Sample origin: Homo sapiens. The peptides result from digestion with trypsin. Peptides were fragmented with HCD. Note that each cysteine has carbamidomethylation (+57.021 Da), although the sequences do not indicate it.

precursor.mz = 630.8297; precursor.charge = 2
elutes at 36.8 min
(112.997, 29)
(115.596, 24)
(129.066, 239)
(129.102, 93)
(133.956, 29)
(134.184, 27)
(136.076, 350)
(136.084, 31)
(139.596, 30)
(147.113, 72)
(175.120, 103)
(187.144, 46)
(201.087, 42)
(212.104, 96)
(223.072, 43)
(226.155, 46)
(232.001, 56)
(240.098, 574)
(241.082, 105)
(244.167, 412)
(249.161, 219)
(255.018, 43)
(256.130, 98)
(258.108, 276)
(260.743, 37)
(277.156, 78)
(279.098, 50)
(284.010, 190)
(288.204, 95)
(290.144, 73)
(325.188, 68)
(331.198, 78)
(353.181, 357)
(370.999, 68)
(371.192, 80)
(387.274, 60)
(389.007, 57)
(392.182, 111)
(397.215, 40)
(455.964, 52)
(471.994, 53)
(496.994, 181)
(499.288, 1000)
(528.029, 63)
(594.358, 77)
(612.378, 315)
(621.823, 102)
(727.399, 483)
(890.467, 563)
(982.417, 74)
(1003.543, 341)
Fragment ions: {"147.113": "y1", "244.167": "y2", "331.198": "y3", "499.288": "y5", "612.378": "y6", "727.399": "y7", "890.467": "y8", "1003.543": "y9", "258.108": "b2", "371.192": "b3", "129.102": "y1-H2O", "226.155": "y2-H2O", "594.358": "y6-H2O", "240.098": "b2-H2O", "241.082": "b2-NH3", "353.181": "b3-H2O", "621.823": "parent-H2O²⁺", "249.161": "internal LY-CO", "256.130": "internal PAS", "277.156": "internal LY", "279.098": "internal YD", "392.182": "internal LYD", "136.076": "immonium Y"}
Matches:
#1 Q(+0.98)QLYDIPASPK (60%)
#2 QQ(+0.98)LYDIPASPK (35%)
The doubt is over which residue is modified.
Protein's organism: Homo sapiens | Neutral mass: 1259.645 Da